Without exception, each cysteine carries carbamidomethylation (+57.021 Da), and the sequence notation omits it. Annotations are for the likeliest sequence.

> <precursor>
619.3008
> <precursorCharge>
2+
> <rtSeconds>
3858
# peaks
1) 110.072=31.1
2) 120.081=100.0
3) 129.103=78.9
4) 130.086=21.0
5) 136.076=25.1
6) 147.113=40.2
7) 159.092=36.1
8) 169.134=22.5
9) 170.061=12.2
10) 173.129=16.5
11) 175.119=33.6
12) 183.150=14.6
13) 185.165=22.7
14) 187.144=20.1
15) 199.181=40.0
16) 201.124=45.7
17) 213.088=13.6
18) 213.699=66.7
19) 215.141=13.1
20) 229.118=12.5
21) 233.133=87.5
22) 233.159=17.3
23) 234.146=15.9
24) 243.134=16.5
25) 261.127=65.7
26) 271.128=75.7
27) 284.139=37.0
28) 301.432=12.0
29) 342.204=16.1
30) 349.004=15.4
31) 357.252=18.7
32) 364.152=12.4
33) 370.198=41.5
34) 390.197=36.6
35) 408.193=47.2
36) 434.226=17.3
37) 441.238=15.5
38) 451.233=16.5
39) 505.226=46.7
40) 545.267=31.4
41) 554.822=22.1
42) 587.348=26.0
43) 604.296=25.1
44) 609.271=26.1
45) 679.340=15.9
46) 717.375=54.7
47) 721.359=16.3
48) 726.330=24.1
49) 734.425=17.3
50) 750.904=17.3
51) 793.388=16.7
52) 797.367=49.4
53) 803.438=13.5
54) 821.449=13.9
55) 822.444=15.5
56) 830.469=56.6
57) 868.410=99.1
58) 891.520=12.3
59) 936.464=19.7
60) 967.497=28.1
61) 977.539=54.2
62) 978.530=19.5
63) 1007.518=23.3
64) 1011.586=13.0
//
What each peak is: {"147.113": "y1", "234.146": "y2", "434.226": "y4", "726.330": "y6", "797.367": "y7", "868.410": "y8", "271.128": "b2", "370.198": "b3", "441.238": "b4", "129.103": "y1-H2O", "130.086": "y1-NH3", "545.267": "y5-H2O", "243.134": "a2", "342.204": "a3", "364.152": "internal-AYE", "136.076": "imm. Y"}
Ranked matches: {"[Formyl]-ELVAAYEAESK": "90%"}
Monoisotopic mass: 1236.5874 Da; Source protein: Chitinase, acidic.3 isoform X1 (chia.3, A0AC58GPZ0); Location: 161-171; Protein's organism: Danio rerio

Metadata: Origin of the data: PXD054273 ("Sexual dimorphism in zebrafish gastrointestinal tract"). The sample was taken from Danio rerio. Enzyme: trypsin. The spectra come from Q Exactive HF, and fragmentation was by HCD.